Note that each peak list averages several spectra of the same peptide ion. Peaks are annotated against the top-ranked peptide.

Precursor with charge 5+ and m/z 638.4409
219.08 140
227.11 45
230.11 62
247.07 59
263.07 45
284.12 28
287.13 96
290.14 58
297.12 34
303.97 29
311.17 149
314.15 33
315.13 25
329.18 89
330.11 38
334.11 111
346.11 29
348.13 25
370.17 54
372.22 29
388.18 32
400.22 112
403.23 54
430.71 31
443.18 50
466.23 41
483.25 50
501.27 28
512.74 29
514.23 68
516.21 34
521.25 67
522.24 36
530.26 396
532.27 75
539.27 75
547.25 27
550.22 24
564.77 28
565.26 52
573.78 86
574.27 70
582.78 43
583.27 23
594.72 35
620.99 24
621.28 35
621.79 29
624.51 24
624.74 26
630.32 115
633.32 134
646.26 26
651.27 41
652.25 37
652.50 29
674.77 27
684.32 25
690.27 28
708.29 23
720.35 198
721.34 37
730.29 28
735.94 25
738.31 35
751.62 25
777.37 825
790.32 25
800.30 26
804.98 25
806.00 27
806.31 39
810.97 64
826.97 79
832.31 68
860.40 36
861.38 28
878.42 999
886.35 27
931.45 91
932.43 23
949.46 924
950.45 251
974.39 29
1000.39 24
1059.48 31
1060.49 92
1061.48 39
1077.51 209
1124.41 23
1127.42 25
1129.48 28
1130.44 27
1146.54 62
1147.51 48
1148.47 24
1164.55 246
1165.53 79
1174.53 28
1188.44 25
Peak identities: 227.11 y2 | 314.15 y3 | 443.18 y4 | 514.23 y5 | 651.27 y6 | 738.31 y7 | 1000.39 y9 | 1188.44 y11 | 594.72 y11²⁺ | 832.31 y23³⁺ | 219.08 b2 | 334.11 b3 | 730.29 b20³⁺
Leading candidate: SMDMTQPEGEHSAHEGM[+15.9949]EGMDM[+15.9949]SHAESAH (tentative) or SMDM[+15.9949]TQPEGEHSAHEGMEGMDM[+15.9949]SHAESAH (doubtful) or SMDM[+15.9949]TQPEGEHSAHEGMEGM[+15.9949]DMSHAESAH (doubtful) or SMDMTQPEGEHSAHEGM[+15.9949]EGM[+15.9949]DMSHAESAH (doubtful)

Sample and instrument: Derived from Escherichia coli. Ion dissociation was performed by HCD.